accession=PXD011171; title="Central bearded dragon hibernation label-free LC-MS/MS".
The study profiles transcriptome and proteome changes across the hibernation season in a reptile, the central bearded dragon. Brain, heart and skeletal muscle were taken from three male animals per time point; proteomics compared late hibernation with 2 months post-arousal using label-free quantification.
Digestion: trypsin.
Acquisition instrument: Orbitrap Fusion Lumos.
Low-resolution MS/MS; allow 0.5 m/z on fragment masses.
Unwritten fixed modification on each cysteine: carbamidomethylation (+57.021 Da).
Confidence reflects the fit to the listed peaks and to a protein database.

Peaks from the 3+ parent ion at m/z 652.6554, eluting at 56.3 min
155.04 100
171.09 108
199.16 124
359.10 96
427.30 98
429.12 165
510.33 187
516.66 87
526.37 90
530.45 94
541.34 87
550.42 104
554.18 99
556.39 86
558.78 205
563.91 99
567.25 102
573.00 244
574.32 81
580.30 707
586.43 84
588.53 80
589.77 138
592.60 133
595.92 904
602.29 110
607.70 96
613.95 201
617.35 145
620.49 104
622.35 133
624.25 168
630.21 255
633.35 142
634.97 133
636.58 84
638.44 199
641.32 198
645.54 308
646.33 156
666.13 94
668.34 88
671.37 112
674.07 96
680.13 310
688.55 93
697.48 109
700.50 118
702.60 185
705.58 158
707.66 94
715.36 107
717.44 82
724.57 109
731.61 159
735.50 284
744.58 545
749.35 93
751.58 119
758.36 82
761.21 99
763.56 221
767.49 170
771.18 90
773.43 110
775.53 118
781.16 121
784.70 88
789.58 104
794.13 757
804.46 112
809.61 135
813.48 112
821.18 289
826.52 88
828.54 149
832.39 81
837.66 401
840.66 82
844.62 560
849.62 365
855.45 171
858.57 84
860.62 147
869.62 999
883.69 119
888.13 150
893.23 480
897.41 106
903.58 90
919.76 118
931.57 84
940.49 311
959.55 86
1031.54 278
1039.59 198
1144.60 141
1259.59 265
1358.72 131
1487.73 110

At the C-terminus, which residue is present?
Arginine, i.e. R.

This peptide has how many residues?
Number of residues: 17.

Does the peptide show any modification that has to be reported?
Modifications to report: none.

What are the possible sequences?
GNPTVEVDLYTEKGMFR
Conf.: 99%

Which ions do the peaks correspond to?
y4 (510.33); y5 +K (638.44); y6 +E (767.49); y8 +YT (1031.54); y8++ (516.66); y9 +L (1144.60); y9++ (573.00); y10 +D (1259.59); y11 +V (1358.72); y11++ (680.13); y12 +E (1487.73); y12++ (744.58); y13++ +V (794.13); y14++ +T (844.62); y15++ +P (893.23); b7 (697.48); b6-H2O (580.30)

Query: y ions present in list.
y4, y5, y6, y8, y9, y10, y11, y12, y13, y14 and y15.

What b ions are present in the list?
b7.

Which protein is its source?
Alpha-enolase (ENO2, A0A6J0UNW7), residues 16 to 32.

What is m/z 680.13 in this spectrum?
m/z 680.13 is due to y11++, that is, the last 11 residues (VDLYTEKGMFR), charge 2+.